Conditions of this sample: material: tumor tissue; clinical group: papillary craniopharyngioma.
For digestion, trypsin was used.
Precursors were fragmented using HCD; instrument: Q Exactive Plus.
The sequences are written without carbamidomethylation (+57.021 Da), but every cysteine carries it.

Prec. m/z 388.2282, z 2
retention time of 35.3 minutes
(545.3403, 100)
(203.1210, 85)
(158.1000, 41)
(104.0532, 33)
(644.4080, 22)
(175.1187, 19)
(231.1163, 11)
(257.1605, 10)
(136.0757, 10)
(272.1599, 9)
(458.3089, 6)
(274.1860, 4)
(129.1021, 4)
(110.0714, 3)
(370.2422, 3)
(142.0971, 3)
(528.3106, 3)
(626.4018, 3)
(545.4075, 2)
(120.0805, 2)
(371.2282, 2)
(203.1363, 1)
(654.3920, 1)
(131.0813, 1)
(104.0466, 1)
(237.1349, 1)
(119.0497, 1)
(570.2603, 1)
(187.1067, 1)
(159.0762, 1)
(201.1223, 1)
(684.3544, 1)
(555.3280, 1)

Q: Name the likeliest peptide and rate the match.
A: MVSAIVR [secure]

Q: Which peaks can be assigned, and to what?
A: 175.1187 (y1), 274.1860 (y2), 458.3089 (y4), 545.3403 (y5), 644.4080 (y6), 231.1163 (b2), 257.1605 (y2-NH3), 370.2422 (y3-NH3), 528.3106 (y5-NH3), 626.4018 (y6-H2O), 203.1210 (a2), 131.0813 (int. SA-CO), 159.0762 (int. SA), 187.1067 (int. VS), 272.1599 (int. SAI), 371.2282 (int. VSAI), 104.0532 (imm(M))

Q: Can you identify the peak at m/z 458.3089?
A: mz=458.3089; ion=y4; description=the last 4 residues (AIVR), charge 1+

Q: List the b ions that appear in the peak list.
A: b2.

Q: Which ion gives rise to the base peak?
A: What appears at m/z 545.3403 is y5, namely the last 5 residues (SAIVR), charge 1+.